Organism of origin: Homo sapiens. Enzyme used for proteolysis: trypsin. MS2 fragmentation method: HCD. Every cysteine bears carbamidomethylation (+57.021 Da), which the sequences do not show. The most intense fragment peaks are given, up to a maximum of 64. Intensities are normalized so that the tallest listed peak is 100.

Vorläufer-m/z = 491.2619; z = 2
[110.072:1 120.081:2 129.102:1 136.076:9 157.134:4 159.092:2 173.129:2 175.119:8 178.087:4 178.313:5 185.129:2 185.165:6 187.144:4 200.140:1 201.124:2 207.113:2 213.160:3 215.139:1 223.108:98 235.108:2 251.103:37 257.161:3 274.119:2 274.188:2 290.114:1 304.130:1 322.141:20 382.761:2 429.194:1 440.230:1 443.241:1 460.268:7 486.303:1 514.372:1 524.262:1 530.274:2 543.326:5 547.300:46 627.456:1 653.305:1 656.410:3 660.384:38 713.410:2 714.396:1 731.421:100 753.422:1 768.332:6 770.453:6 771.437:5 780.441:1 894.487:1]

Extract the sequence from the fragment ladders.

The precursor, m/z 491.2619 with charge state 2+, has neutral mass 980.509 Da.

From the C-terminus, the y series, with water plus one proton (19.018) as its origin:
y1 175.119: +156.101 = R
y2 274.188: +99.069 = V
y3 460.268: +186.080 = W
y4 547.300: +87.032 = S
y5 660.384: +113.084 = L/I
y6 731.421: +71.037 = A
y7 894.487: +163.066 = Y
From the last y ion to the intact peptide (MH+): 87.03 = S

The b series is read from the N-terminus and starts from a proton (1.007):
b2 251.103: +250.096 = tentatively S + Y, order unknown
b3 322.141: +71.038 = A

The sequence assigned to this spectrum is SYAISWVR, and its computed mass is 980.508 Da. Note that the steps do not separate L from I.

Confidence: 99%
Ions assigned: 136.08 (imm Y) | 157.13 (int. AI-CO) | 159.09 (imm W) | 173.13 (int. IS-CO) | 175.12 (y1) | 185.13 (int. AI) | 201.12 (int. IS) | 207.11 (int. YA-CO) | 223.11 (a2) | 235.11 (int. YA) | 251.10 (b2) | 257.16 (y2-NH3) | 274.12 (int. SW) | 274.19 (y2) | 304.13 (b3-H2O) | 322.14 (b3) | 443.24 (y3-NH3) | 460.27 (y3) | 530.27 (y4-NH3) | 547.30 (y4) | 660.38 (y5) | 713.41 (y6-H2O) | 714.40 (y6-NH3) | 731.42 (y6) | 894.49 (y7)